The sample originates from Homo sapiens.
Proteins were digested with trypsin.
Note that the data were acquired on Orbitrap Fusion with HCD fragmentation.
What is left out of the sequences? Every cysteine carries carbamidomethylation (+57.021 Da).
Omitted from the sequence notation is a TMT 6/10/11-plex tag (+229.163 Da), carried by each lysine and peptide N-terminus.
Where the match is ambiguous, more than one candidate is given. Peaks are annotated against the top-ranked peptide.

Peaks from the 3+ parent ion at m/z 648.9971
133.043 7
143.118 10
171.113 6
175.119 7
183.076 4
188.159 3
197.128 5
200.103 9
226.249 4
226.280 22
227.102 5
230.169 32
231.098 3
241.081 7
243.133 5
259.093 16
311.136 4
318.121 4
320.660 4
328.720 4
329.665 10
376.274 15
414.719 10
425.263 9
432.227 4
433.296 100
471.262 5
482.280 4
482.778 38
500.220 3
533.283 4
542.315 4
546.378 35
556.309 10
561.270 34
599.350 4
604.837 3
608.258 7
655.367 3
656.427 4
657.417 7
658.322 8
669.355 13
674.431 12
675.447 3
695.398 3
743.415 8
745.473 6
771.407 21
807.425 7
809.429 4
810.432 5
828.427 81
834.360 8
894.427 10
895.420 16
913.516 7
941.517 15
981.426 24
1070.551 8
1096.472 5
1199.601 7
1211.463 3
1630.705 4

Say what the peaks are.
133.043 imm C(cam)
175.119 y1
230.169 whole tag
318.121 y2-NH3
425.263 b3++
482.778 b4++
556.309 b5++
604.837 b6++
608.258 y4
669.355 b7++
834.360 y6
981.426 y7
1096.472 y8
1211.463 y9

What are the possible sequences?
FKDDFPELCCR [high]

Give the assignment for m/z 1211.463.
m/z 1211.463 is due to y9, that is, the last 9 residues (DDFPELCCR), charge 1+.

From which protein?
Serine/threonine-protein kinase ATR (ATR, Q13535), residues 1184 to 1194.